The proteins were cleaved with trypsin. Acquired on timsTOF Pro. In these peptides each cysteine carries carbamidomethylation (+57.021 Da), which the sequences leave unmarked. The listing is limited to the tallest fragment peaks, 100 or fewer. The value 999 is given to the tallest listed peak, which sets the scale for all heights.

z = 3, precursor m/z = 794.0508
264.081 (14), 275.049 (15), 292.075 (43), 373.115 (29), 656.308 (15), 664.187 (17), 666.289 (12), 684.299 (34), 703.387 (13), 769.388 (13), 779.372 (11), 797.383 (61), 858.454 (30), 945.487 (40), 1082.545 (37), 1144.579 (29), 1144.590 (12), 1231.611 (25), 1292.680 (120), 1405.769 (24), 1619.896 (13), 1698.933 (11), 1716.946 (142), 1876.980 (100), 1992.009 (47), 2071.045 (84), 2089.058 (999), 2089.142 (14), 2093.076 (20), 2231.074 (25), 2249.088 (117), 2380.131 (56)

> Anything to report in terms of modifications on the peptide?
Negative.

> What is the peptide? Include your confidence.
MCPDCPTLLPLHSPEGLESVK (99%)

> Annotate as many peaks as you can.
| m/z | ion |
|---|---|
| 264.081 | a2+ |
| 292.075 | b2+ |
| 373.115 | int. CPD |
| 664.187 | b5+ |
| 684.299 | int. PDCPTL |
| 703.387 | y13++ |
| 858.454 | y8+ |
| 945.487 | y9+ |
| 1082.545 | y10+ |
| 1292.680 | y12+ |
| 1405.769 | y13+ |
| 1619.896 | y15+ |
| 1698.933 | y16-H2O+ |
| 1716.946 | y16+ |
| 1876.980 | y17+ |
| 1992.009 | y18+ |
| 2071.045 | y19-H2O+ |
| 2089.058 | y19+ |
| 2231.074 | y20-H2O+ |
| 2249.088 | y20+ |
| 2380.131 | precursor+ |

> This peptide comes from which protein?
Alpha-2-HS-glycoprotein 1 (ahsg1, A0A1S3KKE9, Salmo salar), residues 148 to 168; it is shared, with other genes numbering 1.

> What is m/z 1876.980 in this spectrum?
For m/z 1876.980, the assignment is y17+: the last 17 residues (CPTLLPLHSPEGLESVK), charge 1+.

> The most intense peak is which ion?
The identity of the m/z 2089.058 peak is y19+: the last 19 residues (PDCPTLLPLHSPEGLESVK), charge 1+.